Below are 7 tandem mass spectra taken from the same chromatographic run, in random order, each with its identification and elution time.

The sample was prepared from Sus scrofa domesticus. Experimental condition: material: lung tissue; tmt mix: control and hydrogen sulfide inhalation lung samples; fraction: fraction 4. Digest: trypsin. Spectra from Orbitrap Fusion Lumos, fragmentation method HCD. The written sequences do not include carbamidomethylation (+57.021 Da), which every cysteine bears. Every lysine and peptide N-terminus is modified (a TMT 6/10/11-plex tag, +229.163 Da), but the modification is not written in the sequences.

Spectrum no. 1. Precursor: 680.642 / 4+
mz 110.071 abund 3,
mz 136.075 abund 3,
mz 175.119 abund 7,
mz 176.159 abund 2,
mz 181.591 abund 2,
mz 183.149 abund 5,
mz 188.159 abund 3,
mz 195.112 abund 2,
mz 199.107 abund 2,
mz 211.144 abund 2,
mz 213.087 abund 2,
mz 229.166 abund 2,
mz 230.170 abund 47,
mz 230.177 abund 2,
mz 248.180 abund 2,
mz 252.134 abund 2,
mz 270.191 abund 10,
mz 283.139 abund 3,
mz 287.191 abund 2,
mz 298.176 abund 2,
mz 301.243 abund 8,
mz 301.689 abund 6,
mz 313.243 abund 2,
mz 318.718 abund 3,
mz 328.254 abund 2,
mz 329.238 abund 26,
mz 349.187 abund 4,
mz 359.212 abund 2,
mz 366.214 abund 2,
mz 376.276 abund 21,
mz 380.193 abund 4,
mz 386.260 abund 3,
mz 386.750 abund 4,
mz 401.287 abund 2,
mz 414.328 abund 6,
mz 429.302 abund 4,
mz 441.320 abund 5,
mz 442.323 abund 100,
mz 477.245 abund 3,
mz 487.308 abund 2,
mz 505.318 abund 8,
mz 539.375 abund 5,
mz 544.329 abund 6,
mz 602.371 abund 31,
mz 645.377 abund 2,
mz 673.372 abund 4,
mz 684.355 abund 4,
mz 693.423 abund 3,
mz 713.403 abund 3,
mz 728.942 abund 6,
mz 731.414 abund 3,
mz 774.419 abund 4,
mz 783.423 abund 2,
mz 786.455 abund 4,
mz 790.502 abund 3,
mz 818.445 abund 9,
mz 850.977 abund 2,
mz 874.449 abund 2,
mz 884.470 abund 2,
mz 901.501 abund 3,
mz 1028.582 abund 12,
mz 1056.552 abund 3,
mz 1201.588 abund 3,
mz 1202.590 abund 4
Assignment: VIPPPGQTEDAKPISEPEK (confidence 99%)
Assigned peaks: 376.276 y1+, 505.318 y2+, 602.371 y3+, 301.689 y3++, 731.414 y4+, 366.214 y4++, 818.445 y5+, 1028.582 y7+, 693.423 y8++, 728.942 y9++, 786.455 y10++, 850.977 y11++, 901.501 y12++, 329.238 b1+, 442.323 b2+, 539.375 b3+, 790.502 b6+, 487.308 y2-H2O+, 713.403 y4-H2O+, 301.243 a1+, 414.328 a2+, 183.149 internal IP-CO, 195.112 internal PP, 211.144 internal IP, 252.134 internal PPG, 283.139 internal PGQ, 298.176 internal PIS, 349.187 internal PPPG, 380.193 internal PPGQ, 429.302 internal AK, 477.245 internal PPPGQ, 544.329 internal DAK, 673.372 internal EDAK, 230.170 whole tag
tR = 104.2 min

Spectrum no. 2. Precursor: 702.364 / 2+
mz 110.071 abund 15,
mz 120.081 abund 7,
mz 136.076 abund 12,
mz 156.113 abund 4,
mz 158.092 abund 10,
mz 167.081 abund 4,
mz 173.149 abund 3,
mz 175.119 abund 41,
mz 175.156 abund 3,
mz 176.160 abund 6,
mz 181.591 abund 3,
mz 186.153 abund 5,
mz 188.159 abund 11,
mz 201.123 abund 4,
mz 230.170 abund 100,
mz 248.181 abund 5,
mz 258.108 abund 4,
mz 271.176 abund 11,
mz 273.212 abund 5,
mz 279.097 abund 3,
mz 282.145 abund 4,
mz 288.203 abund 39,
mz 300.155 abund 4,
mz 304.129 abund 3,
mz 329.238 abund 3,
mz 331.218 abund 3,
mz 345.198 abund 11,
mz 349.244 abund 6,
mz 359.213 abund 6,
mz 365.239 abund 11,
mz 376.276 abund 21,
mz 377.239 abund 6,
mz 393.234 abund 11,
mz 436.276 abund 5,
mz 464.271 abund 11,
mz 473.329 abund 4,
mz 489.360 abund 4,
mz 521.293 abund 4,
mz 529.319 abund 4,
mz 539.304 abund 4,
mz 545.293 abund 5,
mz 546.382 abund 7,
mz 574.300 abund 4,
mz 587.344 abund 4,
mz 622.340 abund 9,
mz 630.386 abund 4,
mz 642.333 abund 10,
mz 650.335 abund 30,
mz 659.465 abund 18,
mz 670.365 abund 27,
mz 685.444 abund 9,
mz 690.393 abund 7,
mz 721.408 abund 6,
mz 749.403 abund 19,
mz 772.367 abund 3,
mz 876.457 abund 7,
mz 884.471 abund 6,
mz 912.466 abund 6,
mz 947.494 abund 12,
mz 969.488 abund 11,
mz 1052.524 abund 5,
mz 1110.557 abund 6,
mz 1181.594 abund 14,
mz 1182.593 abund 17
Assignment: YAGEVYGM(ox)IR (confidence 99%)
Assigned peaks: 175.119 y1+, 288.203 y2+, 393.234 b1+, 464.271 b2+, 521.293 b3+, 650.335 b4+, 749.403 b5+, 912.466 b6+, 969.488 b7+, 158.092 y1-NH3+, 271.176 y2-NH3+, 690.393 y6-CH4SO+, 876.457 y8-CH4SO+, 947.494 y9-CH4SO+, 1052.524 b8-CH4SO+, 365.239 a1+, 436.276 a2+, 622.340 a4+, 721.408 a5+, 884.471 a6+, 670.365 parent-CH4SO++, 258.108 internal AGE, 136.076 imm. Y, 230.170 whole tag
tR = 92.6 min

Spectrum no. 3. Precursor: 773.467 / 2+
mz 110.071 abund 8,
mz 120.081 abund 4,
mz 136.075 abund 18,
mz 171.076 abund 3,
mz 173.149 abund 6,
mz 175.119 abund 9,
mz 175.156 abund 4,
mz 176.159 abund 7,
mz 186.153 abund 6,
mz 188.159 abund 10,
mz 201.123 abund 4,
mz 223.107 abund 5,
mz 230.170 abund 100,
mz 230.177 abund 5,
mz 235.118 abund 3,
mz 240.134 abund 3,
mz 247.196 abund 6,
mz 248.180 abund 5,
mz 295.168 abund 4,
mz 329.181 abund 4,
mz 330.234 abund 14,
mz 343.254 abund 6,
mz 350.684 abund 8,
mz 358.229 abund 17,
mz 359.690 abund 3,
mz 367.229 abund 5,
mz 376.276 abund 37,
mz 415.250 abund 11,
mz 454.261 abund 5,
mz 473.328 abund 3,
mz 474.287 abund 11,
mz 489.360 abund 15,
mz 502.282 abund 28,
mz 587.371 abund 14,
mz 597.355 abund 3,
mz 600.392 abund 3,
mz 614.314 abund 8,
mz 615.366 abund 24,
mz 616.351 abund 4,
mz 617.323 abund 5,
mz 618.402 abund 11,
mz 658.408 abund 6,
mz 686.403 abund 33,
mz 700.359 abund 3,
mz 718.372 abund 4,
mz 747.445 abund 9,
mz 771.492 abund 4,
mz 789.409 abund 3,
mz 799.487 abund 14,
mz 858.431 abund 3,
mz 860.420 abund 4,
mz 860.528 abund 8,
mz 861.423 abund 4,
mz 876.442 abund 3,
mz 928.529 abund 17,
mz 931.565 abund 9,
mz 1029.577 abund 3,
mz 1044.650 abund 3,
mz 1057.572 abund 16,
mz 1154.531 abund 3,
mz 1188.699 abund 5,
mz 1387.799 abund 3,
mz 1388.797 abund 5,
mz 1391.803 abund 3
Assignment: QGSLALEEIK (confidence 99%)
Assigned peaks: 376.276 y1+, 489.360 y2+, 618.402 y3+, 747.445 y4+, 860.528 y5+, 931.565 y6+, 1044.650 y7+, 1188.699 y9+, 358.229 b1+, 415.250 b2+, 502.282 b3+, 615.366 b4+, 686.403 b5+, 799.487 b6+, 928.529 b7+, 1057.572 b8+, 600.392 y3-H2O+, 597.355 b4-H2O+, 330.234 a1+, 474.287 a3+, 587.371 a4+, 658.408 a5+, 771.492 a6+, 1029.577 a8+, 201.123 internal SL, 329.181 internal GSLA, 230.170 whole tag
tR = 111.8 min

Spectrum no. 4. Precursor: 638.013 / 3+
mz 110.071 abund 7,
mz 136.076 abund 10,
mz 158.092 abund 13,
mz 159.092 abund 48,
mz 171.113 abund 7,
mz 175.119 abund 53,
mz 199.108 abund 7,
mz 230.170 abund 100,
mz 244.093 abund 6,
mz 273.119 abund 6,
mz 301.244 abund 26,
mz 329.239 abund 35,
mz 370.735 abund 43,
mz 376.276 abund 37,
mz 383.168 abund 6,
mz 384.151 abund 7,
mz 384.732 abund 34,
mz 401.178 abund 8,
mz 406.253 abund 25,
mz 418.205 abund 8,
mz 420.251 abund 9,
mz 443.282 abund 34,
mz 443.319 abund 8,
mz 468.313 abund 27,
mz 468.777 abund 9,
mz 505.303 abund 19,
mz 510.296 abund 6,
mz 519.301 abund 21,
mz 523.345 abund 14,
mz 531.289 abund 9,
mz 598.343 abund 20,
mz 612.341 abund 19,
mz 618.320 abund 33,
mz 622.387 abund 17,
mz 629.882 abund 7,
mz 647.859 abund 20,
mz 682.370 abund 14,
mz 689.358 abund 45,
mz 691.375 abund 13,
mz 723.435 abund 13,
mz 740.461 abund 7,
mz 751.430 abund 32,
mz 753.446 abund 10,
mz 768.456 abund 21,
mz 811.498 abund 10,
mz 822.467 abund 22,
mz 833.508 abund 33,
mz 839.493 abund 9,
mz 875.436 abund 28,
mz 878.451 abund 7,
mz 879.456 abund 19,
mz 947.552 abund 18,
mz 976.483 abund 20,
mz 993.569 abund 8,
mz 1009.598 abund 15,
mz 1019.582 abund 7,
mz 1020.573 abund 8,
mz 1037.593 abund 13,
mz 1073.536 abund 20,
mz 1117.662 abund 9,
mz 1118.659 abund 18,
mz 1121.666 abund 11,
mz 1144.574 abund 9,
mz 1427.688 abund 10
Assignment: VRPGEAPTWASLQDR (confidence 99%)
Assigned peaks: 175.119 y1+, 418.205 y3+, 531.289 y4+, 618.320 y5+, 689.358 y6+, 875.436 y7+, 976.483 y8+, 1073.536 y9+, 1144.574 y10+, 1427.688 y13+, 329.239 b1+, 768.456 b5+, 384.732 b5++, 839.493 b6+, 420.251 b6++, 468.777 b7++, 1037.593 b8+, 519.301 b8++, 612.341 b9++, 647.859 b10++, 691.375 b11++, 158.092 y1-NH3+, 273.119 y2-NH3+, 401.178 y3-NH3+, 468.313 b2-NH3+, 622.387 b4-NH3+, 751.430 b5-NH3+, 822.467 b6-NH3+, 1019.582 b8-H2O+, 1020.573 b8-NH3+, 510.296 b8-H2O++, 682.370 b11-H2O++, 301.244 a1+, 740.461 a5+, 811.498 a6+, 1009.598 a8+, 171.113 internal PT-CO, 199.108 internal PT, 244.093 internal QD, 159.092 imm. W, 230.170 whole tag
tR = 100.0 min

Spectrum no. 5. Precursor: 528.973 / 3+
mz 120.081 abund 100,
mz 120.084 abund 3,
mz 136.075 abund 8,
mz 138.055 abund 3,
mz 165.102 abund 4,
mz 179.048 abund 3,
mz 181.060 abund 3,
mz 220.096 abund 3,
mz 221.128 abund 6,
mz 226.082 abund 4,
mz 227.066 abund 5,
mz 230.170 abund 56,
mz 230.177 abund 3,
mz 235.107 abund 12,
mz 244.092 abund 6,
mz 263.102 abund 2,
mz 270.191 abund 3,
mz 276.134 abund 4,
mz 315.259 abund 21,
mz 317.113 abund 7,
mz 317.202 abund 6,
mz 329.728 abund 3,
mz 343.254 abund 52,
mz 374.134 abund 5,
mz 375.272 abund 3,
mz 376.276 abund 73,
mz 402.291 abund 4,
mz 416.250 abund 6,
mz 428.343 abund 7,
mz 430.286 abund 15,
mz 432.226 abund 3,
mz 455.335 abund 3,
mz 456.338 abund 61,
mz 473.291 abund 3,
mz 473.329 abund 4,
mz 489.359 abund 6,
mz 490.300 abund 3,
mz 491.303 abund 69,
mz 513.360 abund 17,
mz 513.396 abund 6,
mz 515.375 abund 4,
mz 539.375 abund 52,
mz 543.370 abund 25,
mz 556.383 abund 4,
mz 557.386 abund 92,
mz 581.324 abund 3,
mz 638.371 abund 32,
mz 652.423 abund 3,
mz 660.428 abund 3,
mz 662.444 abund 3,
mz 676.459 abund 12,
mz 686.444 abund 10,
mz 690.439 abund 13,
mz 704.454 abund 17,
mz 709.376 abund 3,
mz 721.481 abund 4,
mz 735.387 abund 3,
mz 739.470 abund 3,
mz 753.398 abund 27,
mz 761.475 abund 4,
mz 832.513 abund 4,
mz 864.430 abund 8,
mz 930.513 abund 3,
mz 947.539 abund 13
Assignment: IITFQDFDK (confidence 99%)
Assigned peaks: 376.276 y1+, 491.303 y2+, 638.371 y3+, 753.398 y4+, 343.254 b1+, 456.338 b2+, 557.386 b3+, 704.454 b4+, 832.513 b5+, 947.539 b6+, 473.291 y2-H2O+, 735.387 y4-H2O+, 864.430 y5-NH3+, 432.226 y5-H2O++, 539.375 b3-H2O+, 686.444 b4-H2O+, 930.513 b6-NH3+, 315.259 a1+, 428.343 a2+, 676.459 a4+, 235.107 internal DF-CO, 244.092 internal QD, 263.102 internal DF, 276.134 internal FQ, 120.081 imm. F, 230.170 whole tag
tR = 143.4 min

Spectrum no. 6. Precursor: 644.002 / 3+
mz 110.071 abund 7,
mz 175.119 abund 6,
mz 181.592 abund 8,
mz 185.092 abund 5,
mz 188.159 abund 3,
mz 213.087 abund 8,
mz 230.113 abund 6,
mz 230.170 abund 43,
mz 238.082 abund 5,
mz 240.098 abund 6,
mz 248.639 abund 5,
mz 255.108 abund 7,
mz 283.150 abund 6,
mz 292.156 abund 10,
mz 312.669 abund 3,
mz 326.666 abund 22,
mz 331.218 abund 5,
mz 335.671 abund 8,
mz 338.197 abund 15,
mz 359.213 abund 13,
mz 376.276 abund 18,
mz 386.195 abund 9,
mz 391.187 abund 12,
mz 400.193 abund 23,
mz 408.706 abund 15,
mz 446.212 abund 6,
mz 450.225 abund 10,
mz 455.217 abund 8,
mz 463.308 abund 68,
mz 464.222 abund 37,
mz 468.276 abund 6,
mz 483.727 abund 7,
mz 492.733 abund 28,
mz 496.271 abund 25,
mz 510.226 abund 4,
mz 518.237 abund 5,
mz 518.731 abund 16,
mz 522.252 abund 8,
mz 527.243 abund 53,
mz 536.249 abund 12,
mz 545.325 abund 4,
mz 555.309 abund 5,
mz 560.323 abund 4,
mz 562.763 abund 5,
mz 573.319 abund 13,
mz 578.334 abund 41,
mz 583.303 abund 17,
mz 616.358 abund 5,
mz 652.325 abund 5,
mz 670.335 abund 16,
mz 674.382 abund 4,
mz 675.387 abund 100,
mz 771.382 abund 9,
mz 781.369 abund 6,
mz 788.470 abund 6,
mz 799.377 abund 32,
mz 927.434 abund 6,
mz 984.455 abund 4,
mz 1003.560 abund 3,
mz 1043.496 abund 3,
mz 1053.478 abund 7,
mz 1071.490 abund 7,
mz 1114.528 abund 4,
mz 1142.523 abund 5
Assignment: EHSSEQGSALPDSK (confidence 99%)
Assigned peaks: 376.276 y1+, 463.308 y2+, 578.334 y3+, 675.387 y4+, 338.197 y4++, 788.470 y5+, 1003.560 y8+, 359.213 b1+, 496.271 b2+, 248.639 b2++, 583.303 b3+, 292.156 b3++, 670.335 b4+, 335.671 b4++, 799.377 b5+, 400.193 b5++, 927.434 b6+, 464.222 b6++, 984.455 b7+, 492.733 b7++, 1071.490 b8+, 536.249 b8++, 1142.523 b9+, 560.323 y3-H2O+, 283.150 b3-H2O++, 652.325 b4-H2O+, 326.666 b4-H2O++, 781.369 b5-H2O+, 391.187 b5-H2O++, 455.217 b6-H2O++, 483.727 b7-H2O++, 1053.478 b8-H2O+, 527.243 b8-H2O++, 562.763 b9-H2O++, 331.218 a1+, 468.276 a2+, 555.309 a3+, 771.382 a5+, 1043.496 a8+, 1114.528 a9+, 185.092 internal PD-CO, 213.087 internal PD, 110.071 imm. H, 230.170 whole tag
tR = 53.8 min

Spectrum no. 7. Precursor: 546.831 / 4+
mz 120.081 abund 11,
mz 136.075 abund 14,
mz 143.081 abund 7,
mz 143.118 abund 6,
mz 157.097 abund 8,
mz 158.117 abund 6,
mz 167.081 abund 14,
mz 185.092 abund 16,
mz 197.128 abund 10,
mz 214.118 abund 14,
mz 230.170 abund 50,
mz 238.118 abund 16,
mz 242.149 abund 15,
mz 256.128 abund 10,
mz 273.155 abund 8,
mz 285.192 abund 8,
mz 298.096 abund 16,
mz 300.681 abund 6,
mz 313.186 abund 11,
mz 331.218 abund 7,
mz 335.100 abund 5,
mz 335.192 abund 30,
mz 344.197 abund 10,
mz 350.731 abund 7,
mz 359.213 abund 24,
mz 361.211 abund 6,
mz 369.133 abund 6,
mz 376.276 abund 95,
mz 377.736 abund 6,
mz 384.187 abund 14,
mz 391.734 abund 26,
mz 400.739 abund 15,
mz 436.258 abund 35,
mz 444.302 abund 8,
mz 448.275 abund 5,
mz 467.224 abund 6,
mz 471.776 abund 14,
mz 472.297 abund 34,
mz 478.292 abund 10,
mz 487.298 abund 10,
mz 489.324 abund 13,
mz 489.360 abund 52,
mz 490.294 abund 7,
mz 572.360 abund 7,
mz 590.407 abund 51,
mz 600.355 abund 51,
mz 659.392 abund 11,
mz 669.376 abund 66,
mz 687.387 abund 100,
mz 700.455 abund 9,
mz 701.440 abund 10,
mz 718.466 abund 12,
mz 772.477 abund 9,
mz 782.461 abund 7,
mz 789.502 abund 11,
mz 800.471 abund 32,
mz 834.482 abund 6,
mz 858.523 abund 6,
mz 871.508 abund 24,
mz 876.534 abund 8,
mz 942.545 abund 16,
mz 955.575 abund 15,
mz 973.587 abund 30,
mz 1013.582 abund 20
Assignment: ELQSLAAAVVPSAQTLK (confidence 99%)
Assigned peaks: 376.276 y1+, 489.360 y2+, 590.407 y3+, 718.466 y4+, 789.502 y5+, 876.534 y6+, 973.587 y7+, 487.298 y7++, 359.213 b1+, 472.297 b2+, 600.355 b3+, 687.387 b4+, 800.471 b5+, 871.508 b6+, 942.545 b7+, 1013.582 b8+, 700.455 y4-H2O+, 701.440 y4-NH3+, 350.731 y4-H2O++, 772.477 y5-NH3+, 858.523 y6-H2O+, 955.575 y7-H2O+, 478.292 y7-H2O++, 669.376 b4-H2O+, 782.461 b5-H2O+, 331.218 a1+, 444.302 a2+, 572.360 a3+, 659.392 a4+, 143.081 internal AA, 157.097 internal PS-CO, 167.081 internal PS-H2O, 185.092 internal PS, 197.128 internal VP, 214.118 internal AAA, 238.118 internal PSA-H2O, 242.149 internal LQ, 256.128 internal PSA, 313.186 internal AAAV, 384.187 internal PSAQ, 230.170 whole tag
tR = 150.2 min